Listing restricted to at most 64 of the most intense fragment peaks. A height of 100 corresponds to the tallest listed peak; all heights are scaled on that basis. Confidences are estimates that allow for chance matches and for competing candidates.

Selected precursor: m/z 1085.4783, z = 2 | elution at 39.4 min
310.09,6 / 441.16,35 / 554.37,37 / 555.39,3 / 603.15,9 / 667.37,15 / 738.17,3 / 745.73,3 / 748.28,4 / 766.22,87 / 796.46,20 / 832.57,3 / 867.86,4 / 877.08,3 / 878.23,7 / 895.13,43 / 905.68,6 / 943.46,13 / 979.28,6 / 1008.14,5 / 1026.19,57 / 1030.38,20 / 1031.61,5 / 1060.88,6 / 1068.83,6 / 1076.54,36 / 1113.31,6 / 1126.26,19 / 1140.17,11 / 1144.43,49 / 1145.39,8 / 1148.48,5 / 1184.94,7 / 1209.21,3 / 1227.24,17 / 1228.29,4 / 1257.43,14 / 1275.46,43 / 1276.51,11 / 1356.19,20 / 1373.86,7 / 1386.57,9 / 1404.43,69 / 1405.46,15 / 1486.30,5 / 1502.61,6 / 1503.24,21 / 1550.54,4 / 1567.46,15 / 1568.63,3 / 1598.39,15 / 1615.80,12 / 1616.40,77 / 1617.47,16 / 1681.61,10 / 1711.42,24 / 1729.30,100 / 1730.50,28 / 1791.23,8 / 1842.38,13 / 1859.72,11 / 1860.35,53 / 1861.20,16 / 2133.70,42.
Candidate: [Gln->pyro-Glu]-QTFENYEMNSFEILMYK
Estimated confidence: 99%
Mass error: -0.7 ppm; Intensity explained: 86%; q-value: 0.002
Fragment matches:
  310.09 y2
  441.16 y3
  554.37 y4
  555.39 y4 iso1
  603.15 b5
  667.37 y5
  738.17 a6
  748.28 b6-18
  766.22 b6
  796.46 y6
  877.08 b7-18
  878.23 b7-17
  895.13 b7
  905.68 y14^2+
  943.46 y7
  979.28 y15^2+
  1008.14 b8-18
  1026.19 b8
  1030.38 y8
  1076.54 prec-18^2+
  1126.26 y9-18
  1140.17 b9
  1144.43 y9
  1145.39 y9 iso1
  1209.21 b10-18
  1227.24 b10
  1228.29 b10 iso1
  1257.43 y10-18
  1275.46 y10
  1276.51 y10 iso1
  1356.19 b11-18
  1386.57 y11-18
  1404.43 y11
  1405.46 y11 iso1
  1486.30 b12-17
  1503.24 b12
  1550.54 y12-17
  1567.46 y12
  1568.63 y12 iso1
  1598.39 b13-18
  1616.40 b13
  1617.47 b13 iso1
  1681.61 y13
  1711.42 b14-18
  1729.30 b14
  1860.35 b15
  1861.20 b15 iso1

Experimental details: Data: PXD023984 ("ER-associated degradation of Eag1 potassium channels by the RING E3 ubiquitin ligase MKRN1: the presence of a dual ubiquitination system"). The sample was taken from Homo sapiens. Recorded for this sample: strain: HEK293T; material: cells; genotype: Eag1 (KCNH1) overexpression; treatment: MG132; dose: 10 µM; time: 6 h; extract: anti-Eag1 immunoprecipitate, SDS-PAGE gel band, in-gel trypsin digest; method: nanoLC-MS/MS, C18, positive mode, data-dependent CID, Orbitrap. Peptides were produced with trypsin as the protease. Fragment m/z values are accurate only to about 0.5.